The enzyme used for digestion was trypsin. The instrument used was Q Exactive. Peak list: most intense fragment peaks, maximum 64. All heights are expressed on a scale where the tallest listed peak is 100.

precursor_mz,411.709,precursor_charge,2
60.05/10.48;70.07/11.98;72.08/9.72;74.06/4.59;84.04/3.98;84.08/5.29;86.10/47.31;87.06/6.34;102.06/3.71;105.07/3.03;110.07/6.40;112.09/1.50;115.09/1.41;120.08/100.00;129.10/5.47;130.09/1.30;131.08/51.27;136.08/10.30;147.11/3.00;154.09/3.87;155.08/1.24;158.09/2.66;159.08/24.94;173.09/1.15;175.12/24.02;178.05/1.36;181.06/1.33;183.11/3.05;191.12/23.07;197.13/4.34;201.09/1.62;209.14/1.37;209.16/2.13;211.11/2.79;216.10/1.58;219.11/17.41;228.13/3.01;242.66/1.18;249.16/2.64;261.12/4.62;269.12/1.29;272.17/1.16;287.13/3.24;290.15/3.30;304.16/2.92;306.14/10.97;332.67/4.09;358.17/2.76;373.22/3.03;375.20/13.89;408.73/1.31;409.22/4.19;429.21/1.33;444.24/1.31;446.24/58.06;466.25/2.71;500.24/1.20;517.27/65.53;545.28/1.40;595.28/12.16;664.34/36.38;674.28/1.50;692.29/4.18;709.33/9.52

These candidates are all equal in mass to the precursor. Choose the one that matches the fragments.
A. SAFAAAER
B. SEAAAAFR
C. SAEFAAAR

A.

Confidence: 99%
Peaks accounted for: [(60.05, "a(1)"), (84.04, "E-H2O immonium"), (102.06, "E immonium"), (112.09, "R-NH3 immonium"), (120.08, "F immonium"), (131.08, "a(2)"), (158.09, "y(1)-NH3"), (159.08, "b(2)"), (173.09, "internal-AE-CO"), (175.12, "y(1)"), (191.12, "internal-AF-CO"), (201.09, "internal-AE"), (219.11, "internal-AF"), (287.13, "y(2)-NH3"), (290.15, "internal-AFA"), (304.16, "y(2)"), (306.14, "b(3)"), (332.67, "y(6)(2+)"), (358.17, "y(3)-NH3"), (375.20, "y(3)"), (429.21, "y(4)-NH3"), (446.24, "y(4)"), (500.24, "y(5)-NH3"), (517.27, "y(5)"), (664.34, "y(6)")]